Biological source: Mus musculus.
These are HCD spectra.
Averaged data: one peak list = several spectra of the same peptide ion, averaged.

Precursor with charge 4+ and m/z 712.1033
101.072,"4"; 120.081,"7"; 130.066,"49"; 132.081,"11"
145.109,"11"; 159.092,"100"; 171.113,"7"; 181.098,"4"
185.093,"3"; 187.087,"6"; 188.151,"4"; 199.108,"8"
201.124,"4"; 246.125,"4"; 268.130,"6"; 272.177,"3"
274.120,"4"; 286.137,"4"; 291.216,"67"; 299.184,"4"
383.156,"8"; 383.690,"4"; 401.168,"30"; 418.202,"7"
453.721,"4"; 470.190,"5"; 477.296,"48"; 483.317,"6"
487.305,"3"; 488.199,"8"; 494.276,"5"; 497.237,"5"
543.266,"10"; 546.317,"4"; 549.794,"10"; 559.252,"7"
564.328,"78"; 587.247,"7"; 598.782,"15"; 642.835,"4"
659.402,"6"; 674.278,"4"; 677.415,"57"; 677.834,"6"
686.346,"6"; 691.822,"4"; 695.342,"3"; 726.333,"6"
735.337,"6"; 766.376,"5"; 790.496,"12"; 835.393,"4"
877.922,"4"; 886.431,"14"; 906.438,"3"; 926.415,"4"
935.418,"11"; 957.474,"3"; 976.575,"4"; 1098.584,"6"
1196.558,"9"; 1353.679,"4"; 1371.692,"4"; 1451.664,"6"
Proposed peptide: (+144.10)-RLS(+79.97)NASASGQWSPTSDWILSWK(+144.10)
ID confidence: secure, 98%
Mods: an iTRAQ 4-plex tag on the N-terminus, phosphorylation on S3 and an iTRAQ 4-plex tag on K22; Formula: C119[13C]6H190N33[15N]2O39P; Monoisotopic mass: 2844.3840 Da; Intensity explained: 81%; Protein match: Protein HID1 (Hid1, Q8R1F6); Protein's organism: Mus musculus
Assignments:
  159.092 immonium W
  564.328 y3+
  291.216 y1+
  677.415 y4+
  477.296 y2+
  401.168 internal PTSD
  598.782 b10++
  886.431 b16-H3PO4++
  790.496 y5+
  935.418 b16++
  145.109 whole tag
  549.794 b10-H3PO4++
  1196.558 b10+
  199.108 internal PT
  171.113 internal PT-CO
  418.202 b6-H2O++
  587.247 internal PTSDW
  483.317 b3-H3PO4+
  686.346 b12-H3PO4++
  726.333 b12-H2O++
  1098.584 b10-H3PO4+
  735.337 b12++
  268.130 internal SPT-H2O
  1451.664 b12-H2O+
  659.402 y4-H2O+
  766.376 b5+
  497.237 b8-H2O++
  453.721 b7-H2O++
  299.184 b4-H3PO4++
  691.822 b11++
  835.393 b6-H2O+
  383.690 b5++
  274.120 internal WS
  1371.692 b12-H3PO4+
  642.835 b11-H3PO4++
  926.415 b16-H2O++
  246.125 internal WS-CO
  201.124 internal LS
  286.137 internal SPT
  976.575 y6+
  101.072 immonium Q
  181.098 internal PT-H2O
  546.317 y3-H2O+
  906.438 b7-H2O+
  695.342 b4+
  185.093 internal SP